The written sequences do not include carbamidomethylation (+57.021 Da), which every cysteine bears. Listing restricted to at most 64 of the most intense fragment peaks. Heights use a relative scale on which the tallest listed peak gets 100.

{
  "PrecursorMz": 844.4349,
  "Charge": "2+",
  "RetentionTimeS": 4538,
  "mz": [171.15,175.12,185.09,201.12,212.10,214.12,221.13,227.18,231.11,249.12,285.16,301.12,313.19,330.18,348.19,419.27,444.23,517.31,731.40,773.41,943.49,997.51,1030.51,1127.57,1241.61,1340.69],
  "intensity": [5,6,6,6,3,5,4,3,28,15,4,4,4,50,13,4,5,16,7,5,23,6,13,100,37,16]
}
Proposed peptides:
1. FTVVNPSPDVDQTLR (prob. 99%)
Mods: none | Calculated mass: 1686.8577 Da | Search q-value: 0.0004 | Protein match: NADH-ubiquinone oxidoreductase 21kDa subunit N-terminal domain-containing protein (THAPSDRAFT_21482, B8BVH7) | Location: 8-22 | Order not fixed by the main ion series: F1-T2, P8-D9, V10-D11, Q12-L14
Peak labels: 1127.57 (y10), 330.18 (b3-H2O), 1241.61 (y11), 231.11 (b2-H2O), 943.49 (y8), 517.31 (y4), 1340.69 (y12), 249.12 (b2), 1030.51 (y9), 348.19 (b3), 731.40 (y6), 175.12 (y1), 185.09 (internal-PS), 201.12 (internal-TV), 214.12 (internal-VN), 221.13 (a2), 313.19 (internal-VVN), 212.10 (internal-NP)

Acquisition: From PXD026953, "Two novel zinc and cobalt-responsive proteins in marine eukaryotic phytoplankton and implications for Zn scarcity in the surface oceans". Recorded for this sample: organism: Thalassiosira pseudonana; strain: CCMP1335; material: whole cells; treatment: cobalt added (no zinc); time: log phase; medium: EDTA-buffered trace metal seawater medium. Proteins were cut into peptides with trypsin. MS/MS acquired on Q Exactive.